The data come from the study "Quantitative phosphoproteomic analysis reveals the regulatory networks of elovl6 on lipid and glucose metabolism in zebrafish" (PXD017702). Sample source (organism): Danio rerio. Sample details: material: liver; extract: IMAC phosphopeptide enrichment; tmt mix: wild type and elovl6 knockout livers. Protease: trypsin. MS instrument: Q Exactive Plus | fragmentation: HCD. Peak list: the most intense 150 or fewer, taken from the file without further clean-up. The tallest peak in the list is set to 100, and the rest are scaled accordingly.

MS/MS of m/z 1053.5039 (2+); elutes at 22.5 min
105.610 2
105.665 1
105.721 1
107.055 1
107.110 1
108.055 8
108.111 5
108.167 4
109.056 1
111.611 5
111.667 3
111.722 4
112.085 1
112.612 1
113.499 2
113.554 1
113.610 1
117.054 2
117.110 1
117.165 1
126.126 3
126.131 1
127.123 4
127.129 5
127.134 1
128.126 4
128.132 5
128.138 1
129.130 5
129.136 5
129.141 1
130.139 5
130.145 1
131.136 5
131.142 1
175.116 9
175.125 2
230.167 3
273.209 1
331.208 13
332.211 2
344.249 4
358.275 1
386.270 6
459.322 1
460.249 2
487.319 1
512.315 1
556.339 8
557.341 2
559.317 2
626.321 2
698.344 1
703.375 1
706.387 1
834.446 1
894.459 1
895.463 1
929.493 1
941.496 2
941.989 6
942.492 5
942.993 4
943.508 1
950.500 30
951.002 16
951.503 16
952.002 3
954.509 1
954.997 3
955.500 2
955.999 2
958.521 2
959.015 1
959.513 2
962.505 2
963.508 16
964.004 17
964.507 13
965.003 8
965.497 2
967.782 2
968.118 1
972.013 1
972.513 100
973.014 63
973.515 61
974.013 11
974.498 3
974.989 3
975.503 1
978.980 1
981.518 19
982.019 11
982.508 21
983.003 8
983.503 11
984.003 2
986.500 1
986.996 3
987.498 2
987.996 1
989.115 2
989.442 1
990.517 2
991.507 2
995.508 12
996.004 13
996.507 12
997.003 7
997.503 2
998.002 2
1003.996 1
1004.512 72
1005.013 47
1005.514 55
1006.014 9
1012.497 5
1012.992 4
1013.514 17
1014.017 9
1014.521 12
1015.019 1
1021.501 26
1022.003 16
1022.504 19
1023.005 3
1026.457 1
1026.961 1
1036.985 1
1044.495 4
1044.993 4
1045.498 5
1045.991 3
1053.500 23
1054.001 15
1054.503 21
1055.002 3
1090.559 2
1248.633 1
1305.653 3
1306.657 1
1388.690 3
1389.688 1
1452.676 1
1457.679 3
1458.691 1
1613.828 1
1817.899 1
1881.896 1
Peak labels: 175.116 y1, 331.208 y3, 460.249 y4, 559.317 y5, 706.387 y6, 834.446 y7, 962.505 y8, 1090.559 y9, 1248.633 y11, 1305.653 y12, 1452.676 y13, 386.270 b1, 487.319 b2, 1388.690 y13-CH4SO, 556.339 b3-H3PO4, 703.375 b4-H3PO4, 358.275 a1, 459.322 a2, 626.321 a3, 1004.512 precursor-H3PO4(2+), 1021.501 precursor-CH4SO(2+), 1044.495 precursor-H2O(2+), 1053.500 precursor(2+), 112.085 imm(R-NH3), 126.126 reporter ion, 126.131 reporter ion, 127.123 reporter ion, 127.129 reporter ion, 127.134 reporter ion, 128.126 reporter ion, 128.132 reporter ion, 128.138 reporter ion, 129.130 reporter ion, 129.136 reporter ion, 129.141 reporter ion, 130.139 reporter ion, 130.145 reporter ion, 131.136 reporter ion, 131.142 reporter ion, 332.211 y3 iso1, 557.341 b3-H3PO4 iso1, 1005.013 precursor-H3PO4(2+) iso1, 1005.514 precursor-H3PO4(2+) iso2, 1006.014 precursor-H3PO4(2+) iso3, 1022.003 precursor-CH4SO(2+) iso1, 1022.504 precursor-CH4SO(2+) iso2, 1023.005 precursor-CH4SO(2+) iso3, 1044.993 precursor-H2O(2+) iso1, 1045.498 precursor-H2O(2+) iso2, 1045.991 precursor-H2O(2+) iso3, 1054.001 precursor(2+) iso1, 1054.503 precursor(2+) iso2, 1055.002 precursor(2+) iso3, 1306.657 y12 iso1, 1389.688 y13-CH4SO iso1
Proposed sequence: (tmt)-RTS(ph)M(ox)GGTQQQFVEGVR
How sure: probable, 95%
Mods: a TMT 6/10/11-plex tag on the N-terminus, phosphorylation on S3 and oxidation on M4
Precursor error: +0.2 ppm
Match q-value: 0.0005
Neutral mass: 2104.993 Da
Order taken from the database: G6-T7, G14-V15